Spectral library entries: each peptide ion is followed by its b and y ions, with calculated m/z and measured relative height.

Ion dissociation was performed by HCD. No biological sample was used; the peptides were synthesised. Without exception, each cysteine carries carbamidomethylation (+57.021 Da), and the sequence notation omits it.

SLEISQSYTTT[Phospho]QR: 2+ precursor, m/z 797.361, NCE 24
175.119 9 y1+
201.123 37 b2+
303.178 15 y2+
330.166 100 b3+
443.250 31 b4+
484.192 9 y3+
530.282 14 b5+
532.724 4 y8++
576.240 6 y9++
585.239 11 y4+
632.782 11 y10++
658.341 7 b6+
686.287 36 y5+
697.303 13 y11++
745.373 12 b7+
753.845 2 y12++
849.350 29 y6+
908.436 4 b8+
936.382 65 y7+
1009.484 6 b9+
1064.441 13 y8+
1110.531 1 b10+
1151.473 93 y9+
1264.557 21 y10+
1393.599 6 y11+

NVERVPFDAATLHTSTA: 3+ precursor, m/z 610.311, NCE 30
191.103 35 y2+
214.119 66 b2+
250.135 7 b4++
299.669 21 b5++
343.161 8 b3+
348.195 19 b6++
365.690 6 y7++
421.730 6 b7++
479.243 25 b8++
499.262 34 b4+
514.762 33 b9++
516.241 57 y5+
550.280 8 b10++
598.331 96 b5+
616.301 6 y12++
629.325 38 y6+
725.875 10 b13++
730.373 76 y7+
743.886 9 y14++
776.399 13 b14++
801.410 57 y8+
808.407 100 y15++
819.915 9 b15++
842.452 25 b7+
857.942 11 y16++
872.447 36 y9+
957.479 56 b8+
987.474 35 y10+
1028.516 18 b9+
1099.553 6 b10+

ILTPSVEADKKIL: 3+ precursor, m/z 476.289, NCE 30
132.102 5 y1+
187.144 8 y3++
227.175 44 b2+
245.186 12 y2+
328.223 6 b3+
344.224 5 y6++
373.281 8 y3+
458.279 2 y8++
501.376 9 y4+
501.795 14 y9++
550.322 100 y10++
591.840 9 b11++
600.845 70 y11++
616.403 5 y5+
648.382 14 b12++
657.387 9 y12++
687.440 9 y6+
816.483 12 y7+
915.551 5 y8+
1002.583 11 y9+
1099.636 8 y10+

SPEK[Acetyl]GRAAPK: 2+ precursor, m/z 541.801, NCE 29
147.113 10 y1+
185.092 17 b2+
244.166 90 y2+
314.135 10 b3+
315.203 2 y3+
384.704 3 b7++
385.238 7 y7++
386.240 2 y4+
420.222 30 b8++
449.759 22 y8++
468.749 13 b9++
484.240 9 b4+
498.285 81 y9++
599.362 31 y6+
697.363 3 b6+
768.400 3 b7+
769.468 24 y7+
839.437 100 b8+
898.510 24 y8+

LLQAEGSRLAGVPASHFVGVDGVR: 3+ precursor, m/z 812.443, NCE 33
175.119 24 y1+
227.175 18 b2+
331.209 100 y3+
355.234 12 b3+
426.271 3 b4+
446.236 8 y4+
493.264 28 y9++
536.780 12 y10++
545.304 6 y5+
548.809 5 b11++
572.299 3 y11++
598.343 3 b12++
602.326 53 y6+
620.825 38 y12++
670.359 2 y13++
699.367 2 b7+
701.394 78 y7+
725.904 2 b15++
790.931 2 y16++
794.434 10 b16++
848.462 90 y8+
855.468 5 b8+
867.968 4 b17++
868.981 5 y17++
917.502 3 b18++
941.008 17 y19++
985.521 20 y9+
1005.529 12 y20++
1039.589 5 b10+
1041.048 32 y21++
1053.061 3 b21++
1072.553 15 y10+
1096.611 36 b11+
1105.077 35 y22++
1143.591 11 y11+
1195.679 49 b12+
1240.643 33 y12+
1363.769 10 b14+
1396.733 2 y14+
1450.801 22 b15+

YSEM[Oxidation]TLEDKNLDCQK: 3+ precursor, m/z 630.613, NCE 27
147.113 6 y1+
251.103 24 b2+
275.171 3 y2+
380.145 3 b3+
435.202 16 y3+
453.229 6 y7++
510.743 12 y8++
527.181 2 b4+
550.229 15 y4+
575.264 11 y9++
614.264 3 b10++
628.228 2 b5+
631.806 13 y10++
663.313 9 y5+
682.330 27 y11++
728.319 2 b12++
741.312 2 b6+
755.847 26 y12++
777.356 15 y6+
820.369 59 y13++
863.885 100 y14++
905.451 4 y7+
985.382 1 b8+
1020.478 5 y8+
1149.521 5 y9+
1262.604 2 y10+
1363.652 2 y11+

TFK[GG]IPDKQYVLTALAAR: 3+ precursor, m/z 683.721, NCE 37
175.119 24 y1+
246.156 4 y2+
249.123 9 b2+
317.193 12 y3+
430.277 22 y4+
491.261 49 b3+
501.314 33 y5+
602.362 80 y6+
604.345 18 b4+
617.369 5 y11++
715.446 100 y7+
723.409 15 y13++
724.401 2 b11++
779.951 4 y14++
814.515 49 y8+
977.578 47 y9+
1072.579 3 b8+
1105.636 21 y10+
1233.731 4 y11+
1235.642 2 b9+
1348.758 3 y12+
1445.811 13 y13+
1447.794 2 b11+

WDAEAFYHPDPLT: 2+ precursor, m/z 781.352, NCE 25
120.066 9 y1+
233.150 6 y2+
302.114 97 b2+
330.202 51 y3+
373.151 62 b3+
502.193 36 b4+
542.282 45 y5+
573.230 20 b5+
616.754 5 b10++
665.280 8 b11++
679.341 36 y6+
720.299 13 b6+
721.822 43 b12++
842.404 50 y7+
883.362 5 b7+
989.473 84 y8+
1020.421 22 b8+
1060.510 100 y9+
1189.552 49 y10+
1232.501 36 b10+
1260.589 86 y11+
1375.616 35 y12+